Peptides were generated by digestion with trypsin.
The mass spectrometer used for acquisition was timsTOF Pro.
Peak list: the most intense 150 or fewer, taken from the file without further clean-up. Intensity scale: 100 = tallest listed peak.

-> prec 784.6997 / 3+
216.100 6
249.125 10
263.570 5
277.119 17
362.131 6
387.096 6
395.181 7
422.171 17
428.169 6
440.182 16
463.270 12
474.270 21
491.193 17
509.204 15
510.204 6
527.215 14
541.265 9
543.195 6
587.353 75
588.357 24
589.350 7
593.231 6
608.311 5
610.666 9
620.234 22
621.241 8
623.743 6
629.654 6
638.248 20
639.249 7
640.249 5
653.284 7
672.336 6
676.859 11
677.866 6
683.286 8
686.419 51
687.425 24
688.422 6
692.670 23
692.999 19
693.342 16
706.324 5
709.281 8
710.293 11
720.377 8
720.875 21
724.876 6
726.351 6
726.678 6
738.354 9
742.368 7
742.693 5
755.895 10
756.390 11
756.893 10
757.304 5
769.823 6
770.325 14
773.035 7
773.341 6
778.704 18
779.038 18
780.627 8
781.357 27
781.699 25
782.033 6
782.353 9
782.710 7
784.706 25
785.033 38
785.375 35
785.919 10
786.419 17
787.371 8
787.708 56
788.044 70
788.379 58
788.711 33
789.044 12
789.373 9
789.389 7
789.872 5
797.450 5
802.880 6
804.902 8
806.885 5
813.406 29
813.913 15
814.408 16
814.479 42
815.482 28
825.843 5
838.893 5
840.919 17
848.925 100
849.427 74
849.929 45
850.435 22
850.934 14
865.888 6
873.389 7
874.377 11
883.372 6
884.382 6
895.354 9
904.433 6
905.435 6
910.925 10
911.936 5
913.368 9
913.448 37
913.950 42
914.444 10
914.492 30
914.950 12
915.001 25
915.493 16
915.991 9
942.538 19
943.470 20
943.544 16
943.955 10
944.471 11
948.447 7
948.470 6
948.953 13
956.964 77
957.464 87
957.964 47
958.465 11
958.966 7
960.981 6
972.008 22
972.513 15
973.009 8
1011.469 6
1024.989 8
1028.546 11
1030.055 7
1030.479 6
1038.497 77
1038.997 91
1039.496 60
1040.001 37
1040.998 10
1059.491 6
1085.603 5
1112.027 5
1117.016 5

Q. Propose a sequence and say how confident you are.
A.
1. EFYSEADASHC[Carbamidomethyl]IQQVLEAVR	0.99

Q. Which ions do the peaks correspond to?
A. 249.125 [a2] | 277.119 [b2] | 422.171 [b3-H2O] | 440.182 [b3] | 474.270 [y4] | 509.204 [b4-H2O] | 510.204 [b4-H2O iso1] | 527.215 [b4] | 587.353 [y5] | 588.357 [y5 iso1] | 638.248 [b5-H2O] | 639.249 [b5-H2O iso1] | 640.249 [b5-H2O iso2] | 676.859 [y11 2+] | 686.419 [y6] | 687.425 [y6 iso1] | 692.670 [y18 3+] | 692.999 [y18 3+ iso1] | 709.281 [b6-H2O] | 720.377 [y12 2+] | 755.895 [y13 2+] | 769.823 [b13 2+] | 778.704 [prec-H2O 3+] | 779.038 [prec-H2O 3+ iso1] | 784.706 [prec 3+] | 785.033 [prec 3+ iso1] | 785.375 [prec 3+ iso2] | 797.450 [y7-NH3] | 804.902 [y14-NH3 2+] | 813.406 [y14 2+] | 813.913 [y14 2+ iso1] | 814.408 [y14 2+ iso2] | 814.479 [y7] | 815.482 [y7 iso1] | 848.925 [y15 2+] | 849.427 [y15 2+ iso1] | 849.929 [y15 2+ iso2] | 850.435 [y15 2+ iso3] | 874.377 [b15-H2O 2+] | 883.372 [b15 2+] | 895.354 [b8-H2O] | 904.433 [y16-H2O 2+] | 913.368 [b8] | 913.448 [y16 2+] | 913.950 [y16 2+ iso1] | 914.444 [y16 2+ iso2] | 914.950 [y16 2+ iso3] | 942.538 [y8] | 943.544 [y8 iso1] | 948.447 [y17-NH3 2+] | 948.953 [y17-NH3 2+ iso1] | 956.964 [y17 2+] | 957.464 [y17 2+ iso1] | 957.964 [y17 2+ iso2] | 958.465 [y17 2+ iso3] | 1038.497 [y18 2+] | 1038.997 [y18 2+ iso1] | 1039.496 [y18 2+ iso2] | 1040.001 [y18 2+ iso3] | 1112.027 [y19 2+]